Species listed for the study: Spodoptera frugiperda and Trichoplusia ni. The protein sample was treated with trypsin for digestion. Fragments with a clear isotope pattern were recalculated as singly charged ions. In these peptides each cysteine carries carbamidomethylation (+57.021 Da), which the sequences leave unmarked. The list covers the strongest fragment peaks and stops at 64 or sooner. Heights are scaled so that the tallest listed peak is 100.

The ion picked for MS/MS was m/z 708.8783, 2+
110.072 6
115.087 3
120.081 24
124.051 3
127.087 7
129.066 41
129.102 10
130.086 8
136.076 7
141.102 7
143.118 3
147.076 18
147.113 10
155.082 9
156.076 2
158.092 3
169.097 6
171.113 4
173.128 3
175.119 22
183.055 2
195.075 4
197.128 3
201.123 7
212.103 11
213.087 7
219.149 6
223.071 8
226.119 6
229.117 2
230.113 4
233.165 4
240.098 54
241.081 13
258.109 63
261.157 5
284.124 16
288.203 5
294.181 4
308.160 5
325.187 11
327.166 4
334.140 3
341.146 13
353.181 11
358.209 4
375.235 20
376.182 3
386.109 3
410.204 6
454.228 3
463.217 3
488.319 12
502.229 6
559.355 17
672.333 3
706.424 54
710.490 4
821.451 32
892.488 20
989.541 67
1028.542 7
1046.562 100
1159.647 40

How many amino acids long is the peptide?
It has 13 residues.

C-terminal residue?
Arginine, R.

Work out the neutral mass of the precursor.
Neutral mass = 2 × (m/z − 1.00728) = 1415.742 Da.

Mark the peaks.
120.08 → Imm-F
127.09 → int. GP-CO
141.10 → int. PA-CO
143.12 → int. IG-CO
155.08 → int. GP
158.09 → y1-NH3
169.10 → int. PA
171.11 → int. IG
173.13 → int. IS-CO
175.12 → y1
201.12 → int. IS
226.12 → int. GPA
230.11 → a2
240.10 → b2-H2O
241.08 → b2-NH3
258.11 → b2
284.12 → int. PAD
288.20 → y2
334.14 → int. ADF
341.15 → int. GPAD
353.18 → b3-H2O
358.21 → y3-NH3
375.24 → y3
410.20 → b4-H2O
488.32 → y4
502.23 → int. PADFA
559.36 → y5
706.42 → y6
821.45 → y7
892.49 → y8
989.54 → y9
1046.56 → y10
1159.65 → y11

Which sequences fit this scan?
EQIGPADFAISLR
Confidence: almost certain, 99%